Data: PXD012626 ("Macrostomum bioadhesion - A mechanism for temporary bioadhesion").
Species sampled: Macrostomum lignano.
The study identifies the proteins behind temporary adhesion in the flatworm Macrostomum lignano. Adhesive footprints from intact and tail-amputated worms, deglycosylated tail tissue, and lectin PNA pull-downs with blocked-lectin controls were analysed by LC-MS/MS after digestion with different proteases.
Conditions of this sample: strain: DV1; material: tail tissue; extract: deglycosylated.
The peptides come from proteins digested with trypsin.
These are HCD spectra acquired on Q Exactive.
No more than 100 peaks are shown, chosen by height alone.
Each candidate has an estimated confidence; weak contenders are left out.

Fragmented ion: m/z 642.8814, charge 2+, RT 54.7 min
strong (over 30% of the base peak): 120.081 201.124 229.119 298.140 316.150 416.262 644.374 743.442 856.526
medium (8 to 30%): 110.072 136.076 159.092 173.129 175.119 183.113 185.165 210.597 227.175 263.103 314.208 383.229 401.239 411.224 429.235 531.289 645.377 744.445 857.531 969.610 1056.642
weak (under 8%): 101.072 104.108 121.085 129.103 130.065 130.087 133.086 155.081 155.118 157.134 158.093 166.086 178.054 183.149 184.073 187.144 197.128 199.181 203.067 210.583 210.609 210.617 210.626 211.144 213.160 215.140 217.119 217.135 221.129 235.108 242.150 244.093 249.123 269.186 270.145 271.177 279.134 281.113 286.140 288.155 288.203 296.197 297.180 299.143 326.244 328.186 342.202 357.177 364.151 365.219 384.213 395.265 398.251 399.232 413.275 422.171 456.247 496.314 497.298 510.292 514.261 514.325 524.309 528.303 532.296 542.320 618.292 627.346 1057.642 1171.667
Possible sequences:
* LDSLLVLDQLR, 99%
Mods: none
Elemental formula: C57H101N15O18
Monoisotopic mass: 1283.7449 Da
Precursor mass error: +2.6 ppm
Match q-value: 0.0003
Observed mass: 1283.748 Da
Residues the ladder does not order: V6-L7
Assigned peaks: y(1) = 175.119, y(2) = 288.203, y(3) = 416.262, y(4) = 531.289, y(6) = 743.442, y(7) = 856.526, y(8) = 969.610, y(9) = 1056.642, y(10) = 1171.667, b(2) = 229.119, b(3) = 316.150, b(4) = 429.235, b(5) = 542.320, y(1)-NH3 = 158.093, y(2)-NH3 = 271.177, y(3)-H2O = 398.251, y(3)-NH3 = 399.232, y(4)-NH3 = 514.261, y(5)-NH3 = 627.346, b(3)-H2O = 298.140, b(4)-H2O = 411.224, b(5)-H2O = 524.309, a(2) = 201.124, a(3) = 288.155, a(4) = 401.239, a(5) = 514.325, internal LV-CO = 185.165, internal LL-CO = 199.181, internal DS = 203.067, internal LV = 213.160, internal LL = 227.175, internal QL = 242.150, internal DQ = 244.093, internal SLL-H2O = 296.197, internal SLL = 314.208, internal LLV = 326.244, internal VLD = 328.186, internal LDQ = 357.177, internal SLLV = 413.275, internal VLDQ = 456.247, immonium Q = 101.072, b(3)-H2O isotope = 299.143, y(4) isotope = 532.296, y(6) isotope = 744.445, y(7) isotope = 857.531, y(9) isotope = 1057.642